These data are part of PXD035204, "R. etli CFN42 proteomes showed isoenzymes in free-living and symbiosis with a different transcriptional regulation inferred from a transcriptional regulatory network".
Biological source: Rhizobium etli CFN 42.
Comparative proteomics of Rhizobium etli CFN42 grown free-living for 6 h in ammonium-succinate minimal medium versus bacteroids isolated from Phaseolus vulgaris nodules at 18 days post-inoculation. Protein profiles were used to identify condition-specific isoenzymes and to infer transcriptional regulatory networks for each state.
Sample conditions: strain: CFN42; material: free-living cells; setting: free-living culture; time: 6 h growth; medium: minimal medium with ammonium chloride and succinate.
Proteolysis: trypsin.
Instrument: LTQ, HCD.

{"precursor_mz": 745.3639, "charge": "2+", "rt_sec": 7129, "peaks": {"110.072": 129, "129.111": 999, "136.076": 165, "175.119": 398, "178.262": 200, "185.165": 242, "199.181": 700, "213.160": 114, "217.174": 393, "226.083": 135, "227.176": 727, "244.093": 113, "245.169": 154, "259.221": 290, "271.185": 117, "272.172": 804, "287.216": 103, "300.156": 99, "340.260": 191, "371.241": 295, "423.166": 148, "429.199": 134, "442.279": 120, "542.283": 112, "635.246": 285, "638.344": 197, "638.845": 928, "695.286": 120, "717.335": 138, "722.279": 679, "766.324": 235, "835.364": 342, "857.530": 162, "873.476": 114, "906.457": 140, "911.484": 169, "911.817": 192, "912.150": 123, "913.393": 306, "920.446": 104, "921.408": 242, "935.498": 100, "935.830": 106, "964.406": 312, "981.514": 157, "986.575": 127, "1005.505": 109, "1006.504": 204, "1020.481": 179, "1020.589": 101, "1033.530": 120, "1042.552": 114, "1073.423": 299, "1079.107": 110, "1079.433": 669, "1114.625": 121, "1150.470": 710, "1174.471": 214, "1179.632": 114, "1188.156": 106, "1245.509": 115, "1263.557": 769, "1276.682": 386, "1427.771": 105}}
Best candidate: unassigned
Precursor neutral mass: 1488.713 Da